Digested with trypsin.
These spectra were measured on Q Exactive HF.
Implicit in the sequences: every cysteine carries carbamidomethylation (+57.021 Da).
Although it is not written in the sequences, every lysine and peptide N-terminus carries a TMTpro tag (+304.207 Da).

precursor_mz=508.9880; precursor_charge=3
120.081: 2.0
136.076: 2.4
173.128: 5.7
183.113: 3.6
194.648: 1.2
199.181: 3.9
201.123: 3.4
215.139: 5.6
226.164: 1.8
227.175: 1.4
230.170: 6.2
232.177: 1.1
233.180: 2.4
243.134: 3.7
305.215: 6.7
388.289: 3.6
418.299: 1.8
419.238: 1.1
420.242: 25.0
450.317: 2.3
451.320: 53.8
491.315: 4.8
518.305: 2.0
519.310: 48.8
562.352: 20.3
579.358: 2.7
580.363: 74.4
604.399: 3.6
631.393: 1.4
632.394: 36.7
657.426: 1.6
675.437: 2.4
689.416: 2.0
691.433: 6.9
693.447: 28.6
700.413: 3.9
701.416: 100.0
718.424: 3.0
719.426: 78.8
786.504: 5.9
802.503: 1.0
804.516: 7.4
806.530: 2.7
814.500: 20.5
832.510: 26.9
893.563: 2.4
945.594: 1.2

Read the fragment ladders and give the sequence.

Precursor m/z 508.9880, charge 3+, neutral mass 1523.942 Da.

y series from the C-terminal end, starting value H2O + H+ (19.018):
y1 451.320: +432.302 = K(+304.21)
y2 580.363: +129.043 = E
y3 693.447: +113.084 = L/I
y4 806.530: +113.083 = L/I
y5 893.563: +87.033 = S
Last y -> MH+ (whole peptide): 631.39 = an unassigned stretch

b-ion ladder, read starting at the N-terminus, from a single proton (1.007):
b1 420.242: +419.235 = D with the terminal +304.21
b2 519.310: +99.068 = V
b3 632.394: +113.084 = L/I
b4 719.426: +87.032 = S
b5 832.510: +113.084 = L/I
b6 945.594: +113.084 = L/I
Remainder from the last b ion to MH+ minus water: 561.34 = a gap that fits E + K(+304.21) (order open)

The peptide that matches is DVLSLLEK, with a calculated mass of 1523.942 Da. These steps cannot tell L from I.

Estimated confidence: secure, 99%
Annotated peaks:
451.320 → y1 +K
226.164 → y1 2+
580.363 → y2 +E
693.447 → y3 +L
806.530 → y4 +L
893.563 → y5 +S
420.242 → b1 +D
519.310 → b2 +V
632.394 → b3 +L
719.426 → b4 +S
832.510 → b5 +L
945.594 → b6 +L
562.352 → y2-H2O
675.437 → y3-H2O
701.416 → b4-H2O
814.500 → b5-H2O
491.315 → a2
604.399 → a3
691.433 → a4
804.516 → a5
173.128 → int(LS-CO)
183.113 → int(LS-H2O)
199.181 → int(LL-CO)
201.123 → int(LS)
215.139 → int(LE-CO)
227.175 → int(LL)
243.134 → int(LE)
305.215 → cleaved tag